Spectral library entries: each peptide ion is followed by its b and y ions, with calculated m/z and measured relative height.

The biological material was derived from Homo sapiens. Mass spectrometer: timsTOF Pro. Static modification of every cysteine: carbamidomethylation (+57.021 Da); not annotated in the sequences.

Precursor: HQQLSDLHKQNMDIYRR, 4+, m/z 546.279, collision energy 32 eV
254.137,352[b(4)^2]  607.367,560[y(4)]  612.319,768[y(9)^2]  680.849,80[y(10)^2]  709.326,96[b(6)]
822.410,168[b(7)]  838.420,592[y(13)^2]  959.469,1000[b(8)]  967.478,544[y(7)]

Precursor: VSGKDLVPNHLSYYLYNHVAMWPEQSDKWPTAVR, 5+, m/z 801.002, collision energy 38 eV
429.253,688[y(7)^2]  446.272,713[y(4)]  524.283,992[b(10)^2]  543.325,328[y(5)]  594.312,721[y(10)^2]
600.335,746[b(6)]  624.341,697[b(12)^2]  699.404,738[b(7)]  707.360,705[y(12)^2]  729.404,459[y(6)]
787.404,910[b(14)^2]  796.456,434[b(8)]  800.399,713[y(13)^2]  865.920,1000[y(14)^2]  910.499,279[b(9)]
925.478,729[b(16)^2]  950.972,705[y(16)^2]  972.526,451[y(8)]  982.499,312[b(17)^2]  1019.502,738[y(17)^2]
1059.558,918[y(9)]  1076.523,738[y(18)^2]  1187.617,74[y(10)]  1413.712,188[y(12)]

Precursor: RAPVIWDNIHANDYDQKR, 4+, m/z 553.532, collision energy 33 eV
228.146,1000[b(2)]  424.267,984[b(4)]  431.272,656[y(3)]  505.239,781[y(8)^2]  537.351,680[b(5)]
546.299,648[y(4)]  630.310,117[y(10)^2]  687.331,555[y(11)^2]  709.363,797[y(5)]  744.845,586[y(12)^2]
824.390,203[y(6)]  837.885,742[y(13)^2]  952.500,320[b(8)]  1009.470,453[y(8)]  1065.584,156[b(9)]
1146.529,188[y(9)]

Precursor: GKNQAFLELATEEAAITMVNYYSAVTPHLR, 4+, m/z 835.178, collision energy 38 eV
425.262,750[y(3)]  444.732,658[b(8)^2]  499.262,217[b(5)]  501.274,1000[b(9)^2]  587.317,650[b(11)^2]
623.362,683[y(5)]  660.838,658[y(11)^2]  710.373,725[y(12)^2]  722.431,617[y(6)]  759.415,825[b(7)]
787.396,683[b(15)^2]  793.468,417[y(7)]  826.417,417[y(14)^2]  880.500,867[y(8)]  882.959,825[y(15)^2]
888.457,825[b(8)]  918.477,642[y(16)^2]  953.996,633[y(17)^2]  1001.541,483[b(9)]  1043.563,583[y(9)]
1072.579,725[b(10)]  1206.627,608[y(10)]  1225.623,275[y(22)^2]  1302.669,83[b(12)]  1320.670,775[y(11)]

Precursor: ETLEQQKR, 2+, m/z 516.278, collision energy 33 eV
303.214,854[y(2)]  559.331,899[y(4)]  688.374,989[y(5)]  729.341,921[b(6)]  801.458,1000[y(6)]
902.505,876[y(7)]

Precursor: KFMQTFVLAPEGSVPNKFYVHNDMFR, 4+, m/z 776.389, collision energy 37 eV
407.211,536[b(3)]  410.182,382[y(6)^2]  453.228,242[y(3)]  614.782,662[y(9)^2]  636.317,63[b(5)]
675.350,420[b(12)^2]  682.298,116[y(5)]  783.386,386[b(6)]  784.377,295[y(12)^2]  819.357,290[y(6)]
877.428,449[y(14)^2]  882.454,498[b(7)]  905.938,903[y(15)^2]  918.425,1000[y(7)]  970.460,193[y(16)^2]
995.538,203[b(8)]  1011.529,256[b(18)^2]  1018.986,744[y(17)^2]  1054.505,232[y(18)^2]  1066.575,145[b(9)]
1081.488,416[y(8)]  1228.557,87[y(9)]

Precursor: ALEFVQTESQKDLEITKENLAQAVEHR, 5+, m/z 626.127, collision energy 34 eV
312.178,670[y(2)]  314.171,850[b(3)]  540.289,440[y(4)]  611.326,280[y(5)]  647.847,880[y(11)^2]
698.371,1000[y(12)^2]  739.385,650[y(6)]  810.422,750[y(7)]  923.506,90[y(8)]  1037.549,710[y(9)]
1105.082,950[y(19)^2]  1166.591,240[y(10)]

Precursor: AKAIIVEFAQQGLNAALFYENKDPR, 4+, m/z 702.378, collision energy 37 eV
272.172,745[y(2)]  596.413,809[b(6)]  626.820,681[y(10)^2]  629.337,156[y(5)]  719.360,1000[y(12)^2]
725.456,354[b(7)]  868.442,468[y(15)^2]  872.524,418[b(8)]  921.442,532[y(7)]  932.471,461[y(16)^2]
1068.511,262[y(8)]  1071.620,589[b(10)]  1323.669,312[y(11)]

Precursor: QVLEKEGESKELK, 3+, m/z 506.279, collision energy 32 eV
517.334,338[y(4)]  604.366,584[y(5)]  733.409,844[y(6)]  790.430,1000[y(7)]  919.473,714[y(8)]
1176.611,1000[y(10)]

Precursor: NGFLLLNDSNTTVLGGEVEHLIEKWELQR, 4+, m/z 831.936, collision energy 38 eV
319.140,332[b(3)]  416.262,361[y(3)]  432.224,558[b(4)]  494.764,106[y(7)^2]  545.304,409[y(4)]
545.308,495[b(5)]  658.392,765[b(6)]  676.378,418[y(10)^2]  731.383,486[y(5)]  859.478,264[y(6)]
883.465,447[y(14)^2]  911.976,793[y(15)^2]  968.518,1000[y(16)^2]  988.521,298[y(7)]  1018.052,500[y(17)^2]
1068.576,298[y(18)^2]  1088.537,255[b(10)]